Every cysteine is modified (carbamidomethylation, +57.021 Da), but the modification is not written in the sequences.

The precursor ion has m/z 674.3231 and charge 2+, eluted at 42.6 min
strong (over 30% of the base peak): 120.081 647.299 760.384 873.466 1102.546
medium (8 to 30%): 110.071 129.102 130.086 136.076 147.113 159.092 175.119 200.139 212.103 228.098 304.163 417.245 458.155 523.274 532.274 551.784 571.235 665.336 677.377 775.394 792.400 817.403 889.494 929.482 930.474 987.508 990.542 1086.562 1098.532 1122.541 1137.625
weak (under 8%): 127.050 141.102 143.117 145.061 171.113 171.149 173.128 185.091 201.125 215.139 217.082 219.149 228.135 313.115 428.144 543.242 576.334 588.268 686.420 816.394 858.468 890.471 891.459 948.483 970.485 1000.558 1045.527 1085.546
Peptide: GSTDNLLDDIER
Match confidence: 0.99
Mods: none
Calculated monoisotopic mass: 1346.6314 Da
Cleavages seen: 10 of 11
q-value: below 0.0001
Organism: Scophthalmus maximus
Neutral mass: 1346.632 Da
Order taken from the database: G1-S2
Fragment annotation: {"y(6)": 760.384, "y(5)": 647.299, "y(7)": 873.466, "y(9)": 1102.546, "y(1)": 175.119, "y(8)": 987.508, "y(4)": 532.274, "b(5)-NH3": 458.155, "internal NL-CO": 200.139, "b(3)-H2O": 228.098, "y(3)": 417.245, "y(2)": 304.163, "b(6)-NH3": 571.235, "b(2)": 145.061, "b(6)": 588.268, "internal TD": 217.082, "internal NL": 228.135, "y(8)-NH3": 970.485, "b(2)-H2O": 127.050}

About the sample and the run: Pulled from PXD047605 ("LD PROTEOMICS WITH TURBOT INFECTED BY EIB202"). The biological material was derived from Scophthalmus maximus. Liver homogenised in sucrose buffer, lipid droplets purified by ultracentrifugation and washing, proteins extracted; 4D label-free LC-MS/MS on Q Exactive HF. Experimental condition: material: liver lipid droplets; time: 48 hours post-injection; treatment: PBS injection (control). Cleaved with trypsin. Tandem mass spectra were obtained on Q Exactive HF by means of HCD fragmentation.